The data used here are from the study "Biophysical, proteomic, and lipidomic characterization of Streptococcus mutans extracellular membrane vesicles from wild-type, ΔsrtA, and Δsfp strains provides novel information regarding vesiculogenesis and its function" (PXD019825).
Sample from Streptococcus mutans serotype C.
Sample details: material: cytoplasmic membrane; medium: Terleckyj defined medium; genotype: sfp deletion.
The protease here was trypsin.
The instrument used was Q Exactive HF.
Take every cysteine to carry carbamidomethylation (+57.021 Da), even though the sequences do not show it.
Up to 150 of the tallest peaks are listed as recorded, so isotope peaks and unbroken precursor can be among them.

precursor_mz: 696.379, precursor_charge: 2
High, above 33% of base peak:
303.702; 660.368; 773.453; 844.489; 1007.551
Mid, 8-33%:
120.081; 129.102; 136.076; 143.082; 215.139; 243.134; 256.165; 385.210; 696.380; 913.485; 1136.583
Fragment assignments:
660.368  y6
773.453  y7
844.489  y8
1007.551  y9
143.082  b2
256.165  b3
385.210  b4
129.102  y1-H2O
696.380  p++
215.139  internal-LT
243.134  internal-IE
136.076  Y immonium
Possible sequences:
1. AAIEYALANNLTK: 0.99
Formula: C62H102N16O20 | Theoretical neutral mass: 1390.7456 Da | Bonds covered: 6 of 12 | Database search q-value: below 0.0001 | Protein: Isocitrate dehydrogenase [NADP] (icd, Q59940) | Position in protein: 201-213 | Order taken from the database: A8-K13